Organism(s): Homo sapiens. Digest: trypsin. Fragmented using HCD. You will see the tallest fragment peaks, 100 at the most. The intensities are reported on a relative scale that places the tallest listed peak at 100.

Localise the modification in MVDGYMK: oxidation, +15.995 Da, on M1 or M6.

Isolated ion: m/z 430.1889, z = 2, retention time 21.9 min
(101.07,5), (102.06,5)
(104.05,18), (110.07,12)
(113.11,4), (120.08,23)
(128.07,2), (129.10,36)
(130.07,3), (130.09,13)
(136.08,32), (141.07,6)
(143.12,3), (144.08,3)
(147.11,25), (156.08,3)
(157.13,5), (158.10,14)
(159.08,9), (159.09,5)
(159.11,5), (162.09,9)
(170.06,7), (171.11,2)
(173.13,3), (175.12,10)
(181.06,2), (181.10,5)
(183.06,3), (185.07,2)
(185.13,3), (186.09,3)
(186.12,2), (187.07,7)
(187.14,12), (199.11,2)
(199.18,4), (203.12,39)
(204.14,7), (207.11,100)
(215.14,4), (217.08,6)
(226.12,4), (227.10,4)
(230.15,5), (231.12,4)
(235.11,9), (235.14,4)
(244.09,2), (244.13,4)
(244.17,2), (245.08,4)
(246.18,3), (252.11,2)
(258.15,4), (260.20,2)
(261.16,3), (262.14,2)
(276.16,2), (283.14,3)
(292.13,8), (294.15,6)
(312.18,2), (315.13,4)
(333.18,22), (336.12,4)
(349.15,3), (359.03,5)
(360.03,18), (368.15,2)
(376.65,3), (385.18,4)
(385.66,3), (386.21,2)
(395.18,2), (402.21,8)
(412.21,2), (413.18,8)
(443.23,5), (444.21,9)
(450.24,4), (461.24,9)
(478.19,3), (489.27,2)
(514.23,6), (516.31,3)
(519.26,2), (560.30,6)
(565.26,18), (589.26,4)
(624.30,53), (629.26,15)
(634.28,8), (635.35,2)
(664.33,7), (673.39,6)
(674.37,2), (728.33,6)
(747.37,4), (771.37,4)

Checked against y2 at 294.15, y4 at 514.23 and y5 at 629.26: M6 fits, no fit for M1. It sits on M6: MVDGYM[+15.9949]K.

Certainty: 95%
What each peak is: immonium M = 104.05, y1-H2O = 129.10, y1-NH3 = 130.09, immonium Y = 136.08, y1 = 147.11, a2 = 203.12, y2-CH4SO = 230.15, b2 = 231.12, y2 = 294.15, y5++ = 315.13, int. DGY = 336.12, y4 = 514.23, y5-CH4SO = 565.26, y5 = 629.26, y6-CH4SO = 664.33, y6 = 728.33